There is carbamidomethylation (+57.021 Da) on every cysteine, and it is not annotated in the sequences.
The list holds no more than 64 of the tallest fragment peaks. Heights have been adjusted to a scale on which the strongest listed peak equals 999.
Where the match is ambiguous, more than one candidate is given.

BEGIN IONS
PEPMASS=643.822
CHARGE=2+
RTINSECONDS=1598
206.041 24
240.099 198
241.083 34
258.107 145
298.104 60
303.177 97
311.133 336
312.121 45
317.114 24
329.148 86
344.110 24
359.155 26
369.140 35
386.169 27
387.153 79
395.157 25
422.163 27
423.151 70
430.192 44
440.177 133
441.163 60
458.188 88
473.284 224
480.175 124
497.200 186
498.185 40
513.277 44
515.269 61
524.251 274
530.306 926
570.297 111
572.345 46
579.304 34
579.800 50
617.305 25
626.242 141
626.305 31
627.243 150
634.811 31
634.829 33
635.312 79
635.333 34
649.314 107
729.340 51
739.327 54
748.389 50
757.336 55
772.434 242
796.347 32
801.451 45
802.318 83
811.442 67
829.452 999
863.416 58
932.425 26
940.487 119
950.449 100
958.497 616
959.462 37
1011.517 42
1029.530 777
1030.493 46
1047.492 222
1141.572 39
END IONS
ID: EQAEGEIGGLQR (prob. 99%)
Formula: C52H87N17O21
Monoisotopic mass: 1285.6262 Da
Cleavages seen: 8 of 11
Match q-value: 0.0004
From protein: Tropomyosin (XAT740_LOCUS59817, A0A816GT22)
Precursor neutral mass: 1285.629 Da
Order not fixed by the main ion series: E6-I7, G9-L10, Q11-R12
Ion assignments: b2-H2O+ = 240.099, b2-NH3+ = 241.083, b2+ = 258.107, y2+ = 303.177, b3-H2O+ = 311.133, b3-NH3+ = 312.121, b3+ = 329.148, int. QAEG = 386.169, int. AEGE = 387.153, a4+ = 430.192, b4-H2O+ = 440.177, b4-NH3+ = 441.163, b4+ = 458.188, y4+ = 473.284, b5-H2O+ = 497.200, b5-NH3+ = 498.185, y5-NH3+ = 513.277, y10++ = 515.269, y5+ = 530.306, y11-H2O++ = 570.297, y11++ = 579.304, b6-H2O+ = 626.242, precursor-H2O++ = 634.811, precursor-NH3++ = 635.312, a7+ = 729.340, b7-H2O+ = 739.327, b7+ = 757.336, y7+ = 772.434, b8-H2O+ = 796.347, y8-H2O+ = 811.442, y8+ = 829.452, y9-H2O+ = 940.487, y9+ = 958.497, y10-H2O+ = 1011.517, y10+ = 1029.530

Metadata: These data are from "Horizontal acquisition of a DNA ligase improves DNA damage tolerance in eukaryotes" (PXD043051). Source organism: Adineta vaga. Sample details: material: whole animal soluble protein extract. Protein digestion was performed with trypsin. These spectra were measured on timsTOF Pro.